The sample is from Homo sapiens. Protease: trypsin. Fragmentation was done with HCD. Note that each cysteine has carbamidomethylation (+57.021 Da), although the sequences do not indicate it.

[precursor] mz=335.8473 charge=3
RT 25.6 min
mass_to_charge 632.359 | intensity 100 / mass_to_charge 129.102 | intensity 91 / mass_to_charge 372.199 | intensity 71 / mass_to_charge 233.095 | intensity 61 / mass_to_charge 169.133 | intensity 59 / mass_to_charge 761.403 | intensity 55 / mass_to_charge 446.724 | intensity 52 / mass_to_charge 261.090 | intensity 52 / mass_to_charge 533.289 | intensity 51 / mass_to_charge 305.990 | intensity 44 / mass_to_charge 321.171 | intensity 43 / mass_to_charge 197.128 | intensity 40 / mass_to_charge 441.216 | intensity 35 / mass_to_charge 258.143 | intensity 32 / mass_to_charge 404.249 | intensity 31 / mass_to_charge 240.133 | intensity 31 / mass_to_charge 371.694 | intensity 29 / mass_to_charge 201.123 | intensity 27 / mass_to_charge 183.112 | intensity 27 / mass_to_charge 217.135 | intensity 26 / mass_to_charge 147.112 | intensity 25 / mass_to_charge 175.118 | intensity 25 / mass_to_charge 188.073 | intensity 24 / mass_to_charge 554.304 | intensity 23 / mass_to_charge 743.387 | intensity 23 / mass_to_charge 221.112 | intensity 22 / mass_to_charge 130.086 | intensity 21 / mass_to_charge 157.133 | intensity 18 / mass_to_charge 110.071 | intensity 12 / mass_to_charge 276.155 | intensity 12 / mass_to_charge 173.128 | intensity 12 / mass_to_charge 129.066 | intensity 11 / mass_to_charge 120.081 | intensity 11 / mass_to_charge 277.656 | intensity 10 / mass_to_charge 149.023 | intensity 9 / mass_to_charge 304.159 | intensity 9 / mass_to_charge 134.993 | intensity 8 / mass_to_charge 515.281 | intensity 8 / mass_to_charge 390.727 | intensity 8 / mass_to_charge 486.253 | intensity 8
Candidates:
1) LMEVEKEK 0.99
Chemical formula: C43H76N10O15S | Cleavages seen: 7 of 7 | Protein match: Nucleoprotein TPR (TPR, P12270) | Protein positions: 1008-1015 | Order taken from the database: none
Peaks accounted for: 632.359: y5; 129.102: y1-H2O; 372.199: y6-H2O^2; 233.095: int. ME-CO; 761.403: y6; 446.724: y7^2; 261.090: int. ME; 533.289: y4; 258.143: y2-H2O; 404.249: y3; 217.135: a2; 147.112: y1; 743.387: y6-H2O; 130.086: y1-NH3; 276.155: y2; 515.281: y4-H2O; 486.253: int. EVEK